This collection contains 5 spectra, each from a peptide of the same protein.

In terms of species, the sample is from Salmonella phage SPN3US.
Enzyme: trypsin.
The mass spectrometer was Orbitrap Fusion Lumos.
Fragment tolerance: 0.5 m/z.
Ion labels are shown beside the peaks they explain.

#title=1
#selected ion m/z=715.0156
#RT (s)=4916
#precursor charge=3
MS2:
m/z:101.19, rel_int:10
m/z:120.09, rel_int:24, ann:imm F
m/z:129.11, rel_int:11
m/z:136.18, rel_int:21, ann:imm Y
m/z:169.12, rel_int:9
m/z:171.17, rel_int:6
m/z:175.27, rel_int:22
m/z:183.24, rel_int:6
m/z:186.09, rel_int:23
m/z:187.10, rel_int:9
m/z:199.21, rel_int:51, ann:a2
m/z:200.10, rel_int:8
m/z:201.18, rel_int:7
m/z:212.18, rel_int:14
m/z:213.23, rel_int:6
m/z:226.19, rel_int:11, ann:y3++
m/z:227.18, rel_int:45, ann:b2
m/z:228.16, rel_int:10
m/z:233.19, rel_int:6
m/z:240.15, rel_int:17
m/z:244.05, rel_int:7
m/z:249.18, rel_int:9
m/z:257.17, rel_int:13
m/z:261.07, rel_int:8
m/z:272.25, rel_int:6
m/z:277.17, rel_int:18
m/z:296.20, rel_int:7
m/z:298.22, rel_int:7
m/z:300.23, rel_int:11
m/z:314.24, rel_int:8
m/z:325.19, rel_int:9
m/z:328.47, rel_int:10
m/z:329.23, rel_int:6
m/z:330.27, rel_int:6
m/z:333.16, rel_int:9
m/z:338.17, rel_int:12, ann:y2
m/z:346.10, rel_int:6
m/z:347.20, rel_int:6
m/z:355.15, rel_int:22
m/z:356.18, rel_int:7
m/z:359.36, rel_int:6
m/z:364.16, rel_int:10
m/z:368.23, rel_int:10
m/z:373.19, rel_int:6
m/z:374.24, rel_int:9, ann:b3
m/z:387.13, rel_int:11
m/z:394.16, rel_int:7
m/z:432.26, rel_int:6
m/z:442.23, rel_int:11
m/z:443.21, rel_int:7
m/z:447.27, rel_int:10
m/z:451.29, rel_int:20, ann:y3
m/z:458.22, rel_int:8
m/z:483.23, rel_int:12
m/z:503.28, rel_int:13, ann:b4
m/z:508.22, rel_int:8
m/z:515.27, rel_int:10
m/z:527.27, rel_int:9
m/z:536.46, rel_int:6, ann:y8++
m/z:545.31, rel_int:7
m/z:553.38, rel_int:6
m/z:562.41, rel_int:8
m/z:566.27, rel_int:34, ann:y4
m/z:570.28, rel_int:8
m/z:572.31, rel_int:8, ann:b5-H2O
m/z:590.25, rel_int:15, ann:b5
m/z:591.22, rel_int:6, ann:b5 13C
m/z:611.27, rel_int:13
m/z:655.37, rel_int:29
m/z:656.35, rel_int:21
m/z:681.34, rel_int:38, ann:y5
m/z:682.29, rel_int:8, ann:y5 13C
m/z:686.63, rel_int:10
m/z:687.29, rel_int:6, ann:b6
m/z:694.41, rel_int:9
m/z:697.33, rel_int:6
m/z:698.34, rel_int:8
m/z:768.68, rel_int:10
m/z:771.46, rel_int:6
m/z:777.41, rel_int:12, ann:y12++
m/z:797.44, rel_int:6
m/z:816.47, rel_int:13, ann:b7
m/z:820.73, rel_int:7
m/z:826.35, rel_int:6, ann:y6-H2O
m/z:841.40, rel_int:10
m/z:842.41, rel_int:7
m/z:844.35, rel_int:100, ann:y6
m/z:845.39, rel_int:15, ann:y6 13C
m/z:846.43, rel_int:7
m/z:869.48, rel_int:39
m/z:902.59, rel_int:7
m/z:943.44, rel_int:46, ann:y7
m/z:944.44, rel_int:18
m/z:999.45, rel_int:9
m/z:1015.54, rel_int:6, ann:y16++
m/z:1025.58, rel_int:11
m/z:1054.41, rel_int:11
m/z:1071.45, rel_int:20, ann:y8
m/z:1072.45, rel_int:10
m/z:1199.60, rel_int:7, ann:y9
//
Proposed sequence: LLFESPEQQQVYDDIYR (confident, 99%)

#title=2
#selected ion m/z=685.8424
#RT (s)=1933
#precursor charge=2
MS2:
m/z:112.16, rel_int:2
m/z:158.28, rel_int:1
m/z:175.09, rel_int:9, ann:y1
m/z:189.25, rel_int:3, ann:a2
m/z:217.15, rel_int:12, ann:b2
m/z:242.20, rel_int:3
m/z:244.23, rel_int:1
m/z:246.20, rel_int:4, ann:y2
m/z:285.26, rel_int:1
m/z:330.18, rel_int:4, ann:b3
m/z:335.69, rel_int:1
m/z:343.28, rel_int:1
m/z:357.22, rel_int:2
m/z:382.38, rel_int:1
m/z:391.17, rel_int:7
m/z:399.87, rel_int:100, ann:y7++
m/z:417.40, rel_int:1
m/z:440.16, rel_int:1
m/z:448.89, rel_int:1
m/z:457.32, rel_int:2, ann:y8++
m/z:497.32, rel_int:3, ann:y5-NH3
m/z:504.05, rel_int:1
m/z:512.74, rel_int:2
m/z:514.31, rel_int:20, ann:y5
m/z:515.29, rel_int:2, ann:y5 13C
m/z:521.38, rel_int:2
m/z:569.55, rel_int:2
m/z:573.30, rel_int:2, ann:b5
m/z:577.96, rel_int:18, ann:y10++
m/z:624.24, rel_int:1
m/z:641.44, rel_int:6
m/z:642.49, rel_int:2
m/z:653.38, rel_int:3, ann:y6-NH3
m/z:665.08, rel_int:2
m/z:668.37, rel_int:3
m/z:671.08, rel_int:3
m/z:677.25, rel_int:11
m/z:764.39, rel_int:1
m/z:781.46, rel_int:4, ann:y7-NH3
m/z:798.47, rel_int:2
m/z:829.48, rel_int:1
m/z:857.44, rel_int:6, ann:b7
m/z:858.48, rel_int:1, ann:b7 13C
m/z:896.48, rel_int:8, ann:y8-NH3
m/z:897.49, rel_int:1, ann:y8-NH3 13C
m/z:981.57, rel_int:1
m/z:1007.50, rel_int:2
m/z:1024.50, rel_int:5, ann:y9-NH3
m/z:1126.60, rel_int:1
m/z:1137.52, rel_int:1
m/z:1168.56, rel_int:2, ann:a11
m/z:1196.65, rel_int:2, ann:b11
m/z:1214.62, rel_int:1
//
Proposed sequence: SEIQDQRPGNAR (confident, 99%)

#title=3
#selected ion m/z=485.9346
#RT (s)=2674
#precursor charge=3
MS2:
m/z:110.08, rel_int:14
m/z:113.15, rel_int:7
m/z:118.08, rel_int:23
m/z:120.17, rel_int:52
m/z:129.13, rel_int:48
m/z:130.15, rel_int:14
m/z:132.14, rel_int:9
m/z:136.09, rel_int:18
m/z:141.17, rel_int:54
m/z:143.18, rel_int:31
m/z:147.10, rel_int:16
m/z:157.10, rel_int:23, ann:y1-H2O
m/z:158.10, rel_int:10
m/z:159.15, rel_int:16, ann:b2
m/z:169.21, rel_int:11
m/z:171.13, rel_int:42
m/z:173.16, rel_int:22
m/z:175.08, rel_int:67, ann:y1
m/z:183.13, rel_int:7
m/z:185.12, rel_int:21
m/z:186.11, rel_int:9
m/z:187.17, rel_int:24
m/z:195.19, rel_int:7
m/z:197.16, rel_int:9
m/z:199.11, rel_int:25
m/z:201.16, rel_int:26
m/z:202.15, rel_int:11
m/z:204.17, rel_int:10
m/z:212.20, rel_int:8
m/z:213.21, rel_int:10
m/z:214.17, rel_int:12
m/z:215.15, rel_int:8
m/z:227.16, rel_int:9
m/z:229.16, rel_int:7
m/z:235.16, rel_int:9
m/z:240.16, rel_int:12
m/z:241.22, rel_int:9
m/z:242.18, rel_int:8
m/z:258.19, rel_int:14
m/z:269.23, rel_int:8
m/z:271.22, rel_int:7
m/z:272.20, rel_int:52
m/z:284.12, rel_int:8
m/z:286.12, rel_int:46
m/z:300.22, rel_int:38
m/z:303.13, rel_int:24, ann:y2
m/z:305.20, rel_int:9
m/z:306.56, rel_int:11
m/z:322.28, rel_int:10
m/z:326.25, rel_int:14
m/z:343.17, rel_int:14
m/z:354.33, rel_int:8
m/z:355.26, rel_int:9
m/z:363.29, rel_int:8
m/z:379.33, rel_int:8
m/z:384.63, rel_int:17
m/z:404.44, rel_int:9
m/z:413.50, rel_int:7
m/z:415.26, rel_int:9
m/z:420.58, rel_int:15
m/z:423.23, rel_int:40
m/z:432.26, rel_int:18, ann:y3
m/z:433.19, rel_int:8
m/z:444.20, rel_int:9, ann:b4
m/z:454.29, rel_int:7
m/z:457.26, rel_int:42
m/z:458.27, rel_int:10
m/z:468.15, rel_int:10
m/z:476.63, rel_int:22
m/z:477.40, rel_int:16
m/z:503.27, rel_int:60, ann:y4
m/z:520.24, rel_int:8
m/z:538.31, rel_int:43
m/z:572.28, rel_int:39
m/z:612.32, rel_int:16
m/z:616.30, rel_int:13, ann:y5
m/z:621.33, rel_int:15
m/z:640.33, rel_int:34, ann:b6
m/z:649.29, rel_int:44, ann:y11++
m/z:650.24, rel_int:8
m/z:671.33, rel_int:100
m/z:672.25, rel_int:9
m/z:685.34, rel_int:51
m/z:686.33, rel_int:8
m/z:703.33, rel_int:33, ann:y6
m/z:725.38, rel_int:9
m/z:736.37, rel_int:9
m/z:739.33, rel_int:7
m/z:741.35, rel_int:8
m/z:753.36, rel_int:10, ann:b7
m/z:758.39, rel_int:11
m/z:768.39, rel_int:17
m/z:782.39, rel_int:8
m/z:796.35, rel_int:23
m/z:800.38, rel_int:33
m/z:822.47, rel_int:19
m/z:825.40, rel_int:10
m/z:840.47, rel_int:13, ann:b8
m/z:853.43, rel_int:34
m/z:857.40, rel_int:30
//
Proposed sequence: GTERPVISIAEQR (confident, 99%)

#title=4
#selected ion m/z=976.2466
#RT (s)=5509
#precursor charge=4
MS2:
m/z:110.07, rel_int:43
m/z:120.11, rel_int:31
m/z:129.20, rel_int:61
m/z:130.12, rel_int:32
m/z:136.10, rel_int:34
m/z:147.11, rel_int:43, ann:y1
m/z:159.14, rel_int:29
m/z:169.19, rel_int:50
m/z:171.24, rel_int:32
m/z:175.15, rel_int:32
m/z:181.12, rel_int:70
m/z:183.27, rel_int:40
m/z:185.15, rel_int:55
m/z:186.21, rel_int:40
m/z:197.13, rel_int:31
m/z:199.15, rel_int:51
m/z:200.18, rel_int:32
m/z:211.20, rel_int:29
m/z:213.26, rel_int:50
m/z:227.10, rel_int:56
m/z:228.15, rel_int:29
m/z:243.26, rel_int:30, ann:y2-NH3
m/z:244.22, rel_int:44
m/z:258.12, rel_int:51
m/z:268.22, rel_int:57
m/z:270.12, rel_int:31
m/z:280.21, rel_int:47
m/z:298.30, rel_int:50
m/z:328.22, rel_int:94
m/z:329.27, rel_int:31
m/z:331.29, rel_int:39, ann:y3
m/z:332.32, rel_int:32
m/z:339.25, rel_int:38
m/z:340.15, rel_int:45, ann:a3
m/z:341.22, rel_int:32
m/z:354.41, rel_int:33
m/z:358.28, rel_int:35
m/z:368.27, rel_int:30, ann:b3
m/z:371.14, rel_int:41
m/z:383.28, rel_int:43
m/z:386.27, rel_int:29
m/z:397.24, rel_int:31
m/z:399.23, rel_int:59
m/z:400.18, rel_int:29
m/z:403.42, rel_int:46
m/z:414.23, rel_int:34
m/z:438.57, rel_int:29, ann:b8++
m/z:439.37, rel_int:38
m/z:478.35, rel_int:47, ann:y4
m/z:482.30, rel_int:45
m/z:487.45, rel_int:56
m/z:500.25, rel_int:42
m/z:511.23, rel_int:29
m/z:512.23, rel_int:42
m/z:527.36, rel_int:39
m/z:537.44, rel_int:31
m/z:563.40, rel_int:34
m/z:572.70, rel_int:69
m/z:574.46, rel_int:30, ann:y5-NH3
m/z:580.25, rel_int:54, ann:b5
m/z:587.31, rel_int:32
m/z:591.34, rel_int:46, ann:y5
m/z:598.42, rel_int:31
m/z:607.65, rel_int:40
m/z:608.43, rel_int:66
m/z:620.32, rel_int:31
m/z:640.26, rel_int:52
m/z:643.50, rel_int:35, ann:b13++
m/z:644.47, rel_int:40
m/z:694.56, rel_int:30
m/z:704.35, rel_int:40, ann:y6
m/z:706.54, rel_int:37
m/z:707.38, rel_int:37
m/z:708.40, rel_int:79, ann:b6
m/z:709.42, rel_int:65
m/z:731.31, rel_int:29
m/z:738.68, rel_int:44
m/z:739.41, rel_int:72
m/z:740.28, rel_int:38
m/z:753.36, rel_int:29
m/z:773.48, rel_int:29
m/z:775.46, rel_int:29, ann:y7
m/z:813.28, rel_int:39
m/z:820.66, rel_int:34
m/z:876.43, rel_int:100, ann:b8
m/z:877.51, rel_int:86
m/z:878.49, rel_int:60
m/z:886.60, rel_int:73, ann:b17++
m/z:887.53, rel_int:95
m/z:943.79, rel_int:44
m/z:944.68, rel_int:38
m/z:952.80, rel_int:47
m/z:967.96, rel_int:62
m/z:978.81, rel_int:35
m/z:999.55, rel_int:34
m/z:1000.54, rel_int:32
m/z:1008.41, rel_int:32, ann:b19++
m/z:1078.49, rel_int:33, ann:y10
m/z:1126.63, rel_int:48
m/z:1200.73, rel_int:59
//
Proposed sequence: RPNPDQPAPVAAATQQEMILPTVPDDATSDAIIM(ox)AIK (confident, 99%)

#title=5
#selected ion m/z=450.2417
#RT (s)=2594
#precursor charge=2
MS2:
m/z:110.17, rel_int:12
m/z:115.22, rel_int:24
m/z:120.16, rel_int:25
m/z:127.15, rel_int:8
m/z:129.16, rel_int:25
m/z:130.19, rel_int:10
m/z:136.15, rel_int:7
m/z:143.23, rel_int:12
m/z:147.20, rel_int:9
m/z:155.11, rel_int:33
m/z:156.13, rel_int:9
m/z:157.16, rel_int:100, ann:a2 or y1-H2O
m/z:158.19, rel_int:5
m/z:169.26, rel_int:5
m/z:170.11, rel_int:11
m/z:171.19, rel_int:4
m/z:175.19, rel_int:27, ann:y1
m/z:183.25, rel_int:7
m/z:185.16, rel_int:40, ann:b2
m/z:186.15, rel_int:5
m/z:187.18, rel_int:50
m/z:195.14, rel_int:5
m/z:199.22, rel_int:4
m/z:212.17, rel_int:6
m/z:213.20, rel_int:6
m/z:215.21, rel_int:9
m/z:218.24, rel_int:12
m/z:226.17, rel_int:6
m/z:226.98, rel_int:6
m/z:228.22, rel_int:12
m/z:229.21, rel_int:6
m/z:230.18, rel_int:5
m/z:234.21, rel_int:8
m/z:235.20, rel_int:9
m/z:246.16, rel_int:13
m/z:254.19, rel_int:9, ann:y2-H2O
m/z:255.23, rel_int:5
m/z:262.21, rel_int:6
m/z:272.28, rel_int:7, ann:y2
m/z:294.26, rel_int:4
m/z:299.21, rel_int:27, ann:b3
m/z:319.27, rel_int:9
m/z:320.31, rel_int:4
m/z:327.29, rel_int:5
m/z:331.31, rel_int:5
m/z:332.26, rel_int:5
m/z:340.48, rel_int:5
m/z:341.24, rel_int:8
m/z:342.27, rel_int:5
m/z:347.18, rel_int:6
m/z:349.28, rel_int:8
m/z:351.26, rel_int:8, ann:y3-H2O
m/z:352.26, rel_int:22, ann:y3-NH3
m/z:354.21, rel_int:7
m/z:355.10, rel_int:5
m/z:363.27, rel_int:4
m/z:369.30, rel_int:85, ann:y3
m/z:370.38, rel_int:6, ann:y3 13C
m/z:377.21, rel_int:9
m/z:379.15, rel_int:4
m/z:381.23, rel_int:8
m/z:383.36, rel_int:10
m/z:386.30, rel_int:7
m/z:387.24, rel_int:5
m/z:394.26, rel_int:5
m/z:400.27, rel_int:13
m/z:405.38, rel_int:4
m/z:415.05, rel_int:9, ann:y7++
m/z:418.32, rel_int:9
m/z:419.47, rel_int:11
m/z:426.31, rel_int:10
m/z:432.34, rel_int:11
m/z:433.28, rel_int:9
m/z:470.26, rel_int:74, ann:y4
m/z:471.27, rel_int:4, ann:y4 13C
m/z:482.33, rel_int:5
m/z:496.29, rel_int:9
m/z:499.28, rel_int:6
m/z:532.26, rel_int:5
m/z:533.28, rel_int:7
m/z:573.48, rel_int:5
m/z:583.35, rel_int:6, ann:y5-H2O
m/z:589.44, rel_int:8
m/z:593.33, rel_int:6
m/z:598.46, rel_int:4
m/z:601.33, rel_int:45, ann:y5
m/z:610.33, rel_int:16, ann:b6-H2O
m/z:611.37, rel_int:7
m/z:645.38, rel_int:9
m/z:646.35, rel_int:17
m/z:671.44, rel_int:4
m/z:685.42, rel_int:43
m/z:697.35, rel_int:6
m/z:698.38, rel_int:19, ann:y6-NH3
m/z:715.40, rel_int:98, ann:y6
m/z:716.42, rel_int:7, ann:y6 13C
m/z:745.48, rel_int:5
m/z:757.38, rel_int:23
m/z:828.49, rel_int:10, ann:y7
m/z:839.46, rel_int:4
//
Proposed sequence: ALNMTPPR (confident, 99%)

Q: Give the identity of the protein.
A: Uncharacterized protein (SPN3US_0039, G5DED2).

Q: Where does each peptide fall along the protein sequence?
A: SEIQDQRPGNAR (2-13), RPNPDQPAPVAAATQQEMILPTVPDDATSDAIIMAIK (14-50), LLFESPEQQQVYDDIYR (218-234), ALNMTPPR (235-242), GTERPVISIAEQR (449-461).

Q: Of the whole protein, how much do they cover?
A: Sequence coverage is 13% (87 of 656 residues).